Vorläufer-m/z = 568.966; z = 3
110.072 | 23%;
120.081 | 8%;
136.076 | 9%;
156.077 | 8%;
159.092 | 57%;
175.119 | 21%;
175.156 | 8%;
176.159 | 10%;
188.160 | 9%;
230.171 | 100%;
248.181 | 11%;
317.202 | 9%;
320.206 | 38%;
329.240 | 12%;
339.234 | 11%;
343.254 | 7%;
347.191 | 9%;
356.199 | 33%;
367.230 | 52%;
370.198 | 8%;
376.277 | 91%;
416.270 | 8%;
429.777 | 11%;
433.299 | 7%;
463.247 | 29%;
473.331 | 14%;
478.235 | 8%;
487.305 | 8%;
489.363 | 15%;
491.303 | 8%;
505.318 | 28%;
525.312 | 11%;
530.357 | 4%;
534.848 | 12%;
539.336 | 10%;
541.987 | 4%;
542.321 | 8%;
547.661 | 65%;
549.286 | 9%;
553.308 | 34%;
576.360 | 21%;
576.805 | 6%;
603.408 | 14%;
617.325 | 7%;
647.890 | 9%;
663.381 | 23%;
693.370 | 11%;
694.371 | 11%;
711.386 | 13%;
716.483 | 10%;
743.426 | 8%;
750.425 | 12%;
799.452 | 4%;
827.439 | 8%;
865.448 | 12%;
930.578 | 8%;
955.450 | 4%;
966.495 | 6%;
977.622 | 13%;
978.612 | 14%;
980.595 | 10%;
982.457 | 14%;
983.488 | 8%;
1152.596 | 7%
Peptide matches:
- (tmt)-HWWTDSSAEK(tmt) [0.99]
Backbone bonds with an ion: 9 of 9; Organism: Homo sapiens; Neutral mass: 1703.876 Da; Order taken from the database: none
Peak annotations: 110.072 -> Imm-H; 159.092 -> Imm-W; 230.171 -> whole tag; 339.234 -> a1; 367.230 -> b1; 370.198 -> b3++; 376.277 -> y1; 478.235 -> b5++; 487.305 -> y2-H2O; 505.318 -> y2; 525.312 -> a2; 553.308 -> b2; 576.360 -> y3; 663.381 -> y4; 711.386 -> a3; 750.425 -> y5; 865.448 -> y6; 966.495 -> y7

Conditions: Taxon: Homo sapiens. The sample: run type: fraction series; material: synovial tissue; mixed groups: rheumatoid arthritis pools and osteoarthritis pools; extract: high pH reversed-phase peptide fraction. Proteolysis: trypsin. Acquisition: HCD on Q Exactive.